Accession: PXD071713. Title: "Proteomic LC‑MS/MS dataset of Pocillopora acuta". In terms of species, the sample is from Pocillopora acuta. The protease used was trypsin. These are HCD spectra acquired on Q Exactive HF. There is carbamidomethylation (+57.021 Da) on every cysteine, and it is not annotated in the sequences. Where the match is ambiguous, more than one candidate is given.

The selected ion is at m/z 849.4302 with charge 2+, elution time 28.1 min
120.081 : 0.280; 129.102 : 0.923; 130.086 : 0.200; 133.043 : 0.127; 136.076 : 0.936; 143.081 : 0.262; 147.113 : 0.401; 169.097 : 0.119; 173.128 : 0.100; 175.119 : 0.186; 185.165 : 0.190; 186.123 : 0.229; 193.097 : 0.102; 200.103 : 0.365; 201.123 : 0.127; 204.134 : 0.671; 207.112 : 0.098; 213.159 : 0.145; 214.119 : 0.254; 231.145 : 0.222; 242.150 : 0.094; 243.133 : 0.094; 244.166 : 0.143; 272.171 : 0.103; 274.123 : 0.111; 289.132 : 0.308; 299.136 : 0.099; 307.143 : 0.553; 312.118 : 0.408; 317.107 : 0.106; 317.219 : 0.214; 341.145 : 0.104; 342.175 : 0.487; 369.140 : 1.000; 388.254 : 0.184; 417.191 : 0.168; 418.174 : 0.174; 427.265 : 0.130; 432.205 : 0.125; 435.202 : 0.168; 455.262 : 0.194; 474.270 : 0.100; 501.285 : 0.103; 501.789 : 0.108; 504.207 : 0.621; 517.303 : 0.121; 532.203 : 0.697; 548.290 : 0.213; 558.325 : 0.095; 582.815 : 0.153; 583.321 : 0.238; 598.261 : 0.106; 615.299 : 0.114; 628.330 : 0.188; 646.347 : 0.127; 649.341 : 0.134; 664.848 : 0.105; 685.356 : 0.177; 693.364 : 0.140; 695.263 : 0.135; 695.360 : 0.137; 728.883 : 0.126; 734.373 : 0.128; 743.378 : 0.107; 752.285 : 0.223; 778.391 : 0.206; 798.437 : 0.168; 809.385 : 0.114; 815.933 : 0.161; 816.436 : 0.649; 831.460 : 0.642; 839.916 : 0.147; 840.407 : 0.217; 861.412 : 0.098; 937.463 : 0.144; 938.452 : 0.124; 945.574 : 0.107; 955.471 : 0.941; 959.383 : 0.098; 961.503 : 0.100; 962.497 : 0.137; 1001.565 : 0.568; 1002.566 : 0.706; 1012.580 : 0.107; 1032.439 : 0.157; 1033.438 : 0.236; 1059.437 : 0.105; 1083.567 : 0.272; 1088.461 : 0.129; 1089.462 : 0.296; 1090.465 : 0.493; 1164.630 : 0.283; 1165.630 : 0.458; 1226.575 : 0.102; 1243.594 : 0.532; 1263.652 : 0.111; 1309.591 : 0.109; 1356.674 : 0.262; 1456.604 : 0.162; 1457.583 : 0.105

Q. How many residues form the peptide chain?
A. It has 14 residues.

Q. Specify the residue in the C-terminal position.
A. Lysine, written K.

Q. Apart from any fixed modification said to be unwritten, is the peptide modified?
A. No modifications to list.

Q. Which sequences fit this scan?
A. AAAQICKPYFLQCK - 99%

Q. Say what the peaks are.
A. y1 (147.113) | y2 (307.143) | y3 (435.202) | y4 (548.290) | y5 (695.360) | y7 (955.471) | y8 (1083.567) | y9 (1243.594) | y10 (1356.674) | y12^2 (778.391) | b2 (143.081) | b3 (214.119) | b4 (342.175) | b5 (455.262) | b6 (615.299) | b7 (743.378) | b11 (1263.652) | y1-18 (129.102) | y1-17 (130.086) | y2-18 (289.132) | y3-18 (417.191) | y3-17 (418.174) | y7-17 (938.452) | y9-17 (1226.575) | b6-17 (598.261) | a3 (186.123) | a5 (427.265) | imm(F) (120.081) | imm(C(cam)) (133.043) | imm(Y) (136.076)

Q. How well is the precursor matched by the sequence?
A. The theoretical m/z is 849.4287, which gives an error of +1.7 ppm.

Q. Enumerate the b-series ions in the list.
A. b2, b3, b4, b5, b6, b7 and b11.